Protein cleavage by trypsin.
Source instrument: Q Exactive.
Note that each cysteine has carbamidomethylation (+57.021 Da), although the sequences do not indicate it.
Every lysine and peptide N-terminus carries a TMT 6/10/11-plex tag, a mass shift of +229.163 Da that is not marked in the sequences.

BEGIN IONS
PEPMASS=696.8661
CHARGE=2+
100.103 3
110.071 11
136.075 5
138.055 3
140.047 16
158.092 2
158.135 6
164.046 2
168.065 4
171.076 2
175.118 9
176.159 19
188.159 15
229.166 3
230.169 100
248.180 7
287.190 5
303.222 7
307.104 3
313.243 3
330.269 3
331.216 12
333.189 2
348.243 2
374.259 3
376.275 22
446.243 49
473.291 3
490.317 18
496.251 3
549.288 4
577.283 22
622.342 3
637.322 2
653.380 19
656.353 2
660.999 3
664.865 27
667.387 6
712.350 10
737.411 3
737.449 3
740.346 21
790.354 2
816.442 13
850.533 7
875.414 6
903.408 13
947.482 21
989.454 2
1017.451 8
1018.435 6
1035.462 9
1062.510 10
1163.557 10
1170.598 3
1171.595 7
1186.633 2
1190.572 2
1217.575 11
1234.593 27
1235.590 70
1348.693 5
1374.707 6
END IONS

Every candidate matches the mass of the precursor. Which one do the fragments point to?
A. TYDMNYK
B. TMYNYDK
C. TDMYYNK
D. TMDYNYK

Best fit: C
Matched fragment ions of the b and y series: 6 for A, 4 for B, 12 for C and 8 for D.

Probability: 0.99
Matched peaks:
ion	m/z
Y immonium	136.075
intact tag	230.169
a1	303.222
b1	331.216
y1	376.275
b2	446.243
y2-NH3	473.291
y2	490.317
a3	549.288
b3	577.283
y3	653.380
a4	712.350
b4	740.346
y4	816.442
a5	875.414
b5	903.408
y5	947.482
a6	989.454
b6	1017.451
y6	1062.510